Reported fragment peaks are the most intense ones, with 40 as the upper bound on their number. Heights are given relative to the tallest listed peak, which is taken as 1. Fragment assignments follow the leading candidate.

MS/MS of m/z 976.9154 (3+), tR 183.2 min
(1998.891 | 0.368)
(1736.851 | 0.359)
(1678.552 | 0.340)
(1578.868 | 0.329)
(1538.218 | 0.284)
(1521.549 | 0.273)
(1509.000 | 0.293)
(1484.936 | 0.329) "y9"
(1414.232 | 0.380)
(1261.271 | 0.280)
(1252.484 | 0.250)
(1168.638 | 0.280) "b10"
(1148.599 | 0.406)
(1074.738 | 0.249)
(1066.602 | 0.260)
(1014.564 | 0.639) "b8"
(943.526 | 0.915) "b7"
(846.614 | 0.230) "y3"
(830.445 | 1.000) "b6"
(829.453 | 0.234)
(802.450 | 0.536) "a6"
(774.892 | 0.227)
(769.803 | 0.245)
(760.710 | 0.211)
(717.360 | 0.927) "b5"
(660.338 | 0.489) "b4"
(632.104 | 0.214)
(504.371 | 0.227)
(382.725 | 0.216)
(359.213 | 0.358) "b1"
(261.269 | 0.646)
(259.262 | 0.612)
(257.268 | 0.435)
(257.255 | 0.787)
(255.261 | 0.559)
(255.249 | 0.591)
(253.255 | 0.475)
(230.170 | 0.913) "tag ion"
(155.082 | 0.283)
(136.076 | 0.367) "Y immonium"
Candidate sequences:
- (tmt)-EVSDGIIAPGYLPEALDILK(tmt)K(tmt)	99%
Modified residues: a TMT 6/10/11-plex tag on the N-terminus, a TMT 6/10/11-plex tag on K20 and a TMT 6/10/11-plex tag on K21
Molecular formula: C127[13C]12H229N26[15N]3O38
Monoisotopic mass: 2927.7192 Da
Precursor error: +1.8 ppm
Matched intensity: 41%
Cleavages seen: 9 of 20
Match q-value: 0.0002
Stretches of unproven order: V2-D4, P9-G10, Y11-L12, P13-I18, L19-K21

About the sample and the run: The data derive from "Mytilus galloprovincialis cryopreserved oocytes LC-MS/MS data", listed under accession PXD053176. Sample organism: Mytilus galloprovincialis. Recorded for this sample: material: oocytes; multiplexed conditions: seawater control, DMSO 1.5 M, ethylene glycol 1.5 M, each cryoprotectant with flash freezing or monitored slow freezing; fraction: 6. Proteolysis was carried out with trypsin. Instrument for these spectra: LTQ Orbitrap Elite.